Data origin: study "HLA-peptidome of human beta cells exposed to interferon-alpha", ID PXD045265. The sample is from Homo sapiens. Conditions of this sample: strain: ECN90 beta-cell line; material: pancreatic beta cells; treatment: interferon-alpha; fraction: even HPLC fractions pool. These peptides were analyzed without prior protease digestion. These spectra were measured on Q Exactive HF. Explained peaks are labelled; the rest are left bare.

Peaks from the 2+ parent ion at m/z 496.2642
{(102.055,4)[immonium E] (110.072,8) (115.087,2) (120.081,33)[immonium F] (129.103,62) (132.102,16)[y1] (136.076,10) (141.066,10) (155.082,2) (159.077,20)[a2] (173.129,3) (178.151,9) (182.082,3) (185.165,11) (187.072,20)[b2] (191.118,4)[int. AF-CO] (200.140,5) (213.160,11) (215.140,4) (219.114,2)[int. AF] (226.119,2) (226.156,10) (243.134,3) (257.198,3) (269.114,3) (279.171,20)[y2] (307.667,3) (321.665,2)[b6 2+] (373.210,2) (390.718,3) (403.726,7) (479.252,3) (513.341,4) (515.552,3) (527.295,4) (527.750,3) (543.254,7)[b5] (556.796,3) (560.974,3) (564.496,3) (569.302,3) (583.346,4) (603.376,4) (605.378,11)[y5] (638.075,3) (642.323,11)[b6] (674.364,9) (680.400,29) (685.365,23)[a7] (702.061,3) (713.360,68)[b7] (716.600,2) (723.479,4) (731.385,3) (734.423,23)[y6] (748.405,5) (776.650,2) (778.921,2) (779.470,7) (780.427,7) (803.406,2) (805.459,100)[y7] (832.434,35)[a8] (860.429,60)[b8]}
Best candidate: GEAERVAFL - very strong, 99%
Modified residues: none
Formula: C44H70N12O14
Explained intensity: 61%
Cleavages seen: 7 of 8
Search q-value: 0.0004
Protein match: Retrotransposon Gag-like protein 6 (RTL6, Q6ICC9)
Protein positions: 132-140
Order not shown by the fragments: G1-E2